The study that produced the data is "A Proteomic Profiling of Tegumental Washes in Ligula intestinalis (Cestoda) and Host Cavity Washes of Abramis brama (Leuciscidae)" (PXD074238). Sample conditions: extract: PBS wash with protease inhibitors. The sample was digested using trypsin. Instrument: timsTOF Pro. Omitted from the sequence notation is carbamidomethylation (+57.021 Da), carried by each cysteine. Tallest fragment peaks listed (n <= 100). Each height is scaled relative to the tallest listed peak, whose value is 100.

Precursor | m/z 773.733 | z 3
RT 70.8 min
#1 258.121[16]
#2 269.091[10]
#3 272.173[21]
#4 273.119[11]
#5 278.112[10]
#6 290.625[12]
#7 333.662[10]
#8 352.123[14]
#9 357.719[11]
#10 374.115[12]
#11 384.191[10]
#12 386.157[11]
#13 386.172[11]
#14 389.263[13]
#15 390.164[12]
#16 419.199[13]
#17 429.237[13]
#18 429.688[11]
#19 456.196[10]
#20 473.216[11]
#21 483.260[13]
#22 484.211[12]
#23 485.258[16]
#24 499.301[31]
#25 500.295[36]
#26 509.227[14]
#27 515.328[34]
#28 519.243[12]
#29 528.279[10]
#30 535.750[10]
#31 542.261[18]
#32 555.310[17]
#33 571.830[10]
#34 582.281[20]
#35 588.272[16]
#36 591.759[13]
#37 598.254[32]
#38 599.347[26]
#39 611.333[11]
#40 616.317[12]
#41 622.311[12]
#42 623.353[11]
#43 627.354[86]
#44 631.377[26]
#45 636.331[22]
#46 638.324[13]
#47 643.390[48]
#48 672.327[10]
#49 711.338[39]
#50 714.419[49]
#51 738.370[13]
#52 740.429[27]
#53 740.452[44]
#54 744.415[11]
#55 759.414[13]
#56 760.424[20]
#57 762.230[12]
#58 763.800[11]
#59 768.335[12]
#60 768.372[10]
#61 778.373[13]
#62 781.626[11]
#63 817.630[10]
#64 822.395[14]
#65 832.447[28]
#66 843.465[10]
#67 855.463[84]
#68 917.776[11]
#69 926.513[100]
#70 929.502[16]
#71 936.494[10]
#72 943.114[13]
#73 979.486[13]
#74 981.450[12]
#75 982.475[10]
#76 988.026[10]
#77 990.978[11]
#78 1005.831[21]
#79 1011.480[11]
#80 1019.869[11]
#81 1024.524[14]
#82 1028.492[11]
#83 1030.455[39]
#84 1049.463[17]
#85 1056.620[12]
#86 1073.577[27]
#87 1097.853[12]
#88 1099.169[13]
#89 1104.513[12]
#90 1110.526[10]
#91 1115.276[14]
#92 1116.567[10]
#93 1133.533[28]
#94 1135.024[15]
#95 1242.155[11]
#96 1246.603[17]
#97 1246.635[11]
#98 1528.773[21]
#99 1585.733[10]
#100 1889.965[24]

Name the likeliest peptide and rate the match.
1) KLFELEEEDLFADIQNLPR: 0.99

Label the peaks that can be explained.
272.173 -> y2, 499.301 -> y4, 500.295 -> b4-H2O, 519.243 -> internal FELE, 528.279 -> y9-H2O++, 627.354 -> y5, 631.377 -> b5, 740.452 -> y6, 760.424 -> b6, 855.463 -> y7, 926.513 -> y8, 1024.524 -> b17++, 1073.577 -> y9, 1133.533 -> b9, 1246.635 -> b10

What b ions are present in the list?
b5, b6, b9, b10 and b17.

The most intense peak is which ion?
The ion observed at m/z 926.513 is y8. It represents the last 8 residues (ADIQNLPR), charge 1+.

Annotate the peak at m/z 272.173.
Peak at m/z 272.173, assigned y2: the last 2 residues (PR), charge 1+.